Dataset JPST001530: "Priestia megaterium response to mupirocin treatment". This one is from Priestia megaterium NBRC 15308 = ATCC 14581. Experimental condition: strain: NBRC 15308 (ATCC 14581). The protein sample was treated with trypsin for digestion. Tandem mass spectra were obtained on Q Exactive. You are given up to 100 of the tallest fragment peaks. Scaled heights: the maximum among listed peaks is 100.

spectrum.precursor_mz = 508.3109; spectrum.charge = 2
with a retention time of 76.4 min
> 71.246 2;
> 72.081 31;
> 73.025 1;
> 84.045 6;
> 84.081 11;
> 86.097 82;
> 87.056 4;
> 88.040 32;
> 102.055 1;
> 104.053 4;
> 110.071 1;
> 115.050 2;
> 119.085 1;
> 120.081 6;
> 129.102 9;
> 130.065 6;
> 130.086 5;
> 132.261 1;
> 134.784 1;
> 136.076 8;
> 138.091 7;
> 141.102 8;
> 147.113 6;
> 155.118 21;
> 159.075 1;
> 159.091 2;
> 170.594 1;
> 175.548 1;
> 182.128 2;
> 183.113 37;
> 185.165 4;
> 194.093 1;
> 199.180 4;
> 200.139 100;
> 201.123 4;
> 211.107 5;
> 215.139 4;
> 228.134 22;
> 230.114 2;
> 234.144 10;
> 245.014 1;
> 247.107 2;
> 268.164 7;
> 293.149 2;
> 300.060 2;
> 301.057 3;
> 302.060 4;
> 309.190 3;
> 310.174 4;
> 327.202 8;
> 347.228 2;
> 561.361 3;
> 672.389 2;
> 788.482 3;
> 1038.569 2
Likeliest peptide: NLVQTLLSK
Certainty: 99%
Share of listed intensity explained: 71%
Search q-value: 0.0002
Protein: NAD dependent epimerase/dehydratase family protein (BG04_5437, A0A0B6ACJ0)
Position in protein: 16-24
Species: Priestia megaterium
Stretches of unproven order: N1-L2, T5-L6
Peak annotations:
147.113  y(1)
234.144  y(2)
347.228  y(3)
561.361  y(5)
788.482  y(7)
228.134  b(2)
327.202  b(3)
129.102  y(1)-H2O
130.086  y(1)-NH3
672.389  y(6)-NH3
211.107  b(2)-NH3
309.190  b(3)-H2O
310.174  b(3)-NH3
87.056  a(1)
200.139  a(2)
183.113  internal LS-H2O
201.123  internal LS
215.139  internal TL
230.114  internal QT
72.081  imm(V)
84.045  imm(Q-NH3)
84.081  imm(K-NH3)
86.097  imm(L/I)